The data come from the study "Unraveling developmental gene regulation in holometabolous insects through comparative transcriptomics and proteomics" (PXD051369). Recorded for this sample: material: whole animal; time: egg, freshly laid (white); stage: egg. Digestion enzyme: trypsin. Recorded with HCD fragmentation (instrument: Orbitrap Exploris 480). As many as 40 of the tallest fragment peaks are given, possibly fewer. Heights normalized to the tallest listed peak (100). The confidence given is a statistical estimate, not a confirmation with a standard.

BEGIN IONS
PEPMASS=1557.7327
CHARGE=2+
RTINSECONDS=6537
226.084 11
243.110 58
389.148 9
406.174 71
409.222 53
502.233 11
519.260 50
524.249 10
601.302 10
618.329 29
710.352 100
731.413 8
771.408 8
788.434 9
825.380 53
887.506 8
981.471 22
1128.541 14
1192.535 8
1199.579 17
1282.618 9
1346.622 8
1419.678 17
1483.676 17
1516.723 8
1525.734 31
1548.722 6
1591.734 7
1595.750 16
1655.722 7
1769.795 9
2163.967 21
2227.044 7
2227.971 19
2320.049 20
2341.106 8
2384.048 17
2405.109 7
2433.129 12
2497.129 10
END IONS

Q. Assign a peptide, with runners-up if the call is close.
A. NQYLVLGVGTNWNGDHM[Oxidation]AFGVN[Deamidated]SVDSFR, probability 0.98

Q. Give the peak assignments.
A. 226.08 b2-NH3 | 243.11 b2 | 389.15 b3-NH3 | 406.17 b3 | 409.22 y3 | 502.23 b4-NH3 | 519.26 b4 | 524.25 y4 | 601.30 b5-NH3 | 618.33 b5 | 710.35 y6 | 731.41 b6 | 771.41 b7-NH3 | 788.43 b7 | 825.38 y7 | 887.51 b8 | 981.47 y9 | 1128.54 y10 | 1192.54 y22++ | 1199.58 y11 | 1282.62 y12-CH4SO | 1346.62 y12 | 1419.68 y13-CH4SO | 1483.68 y13 | 1525.73 prec-CH4SO++ | 1548.72 prec-H2O++ | 1591.73 y15-CH4SO | 1655.72 y15 | 2163.97 y20-CH4SO | 2227.97 y20 | 2320.05 y22-CH4SO | 2341.11 b22-CH4SO | 2384.05 y22 | 2405.11 b22 | 2433.13 y23-CH4SO | 2497.13 y23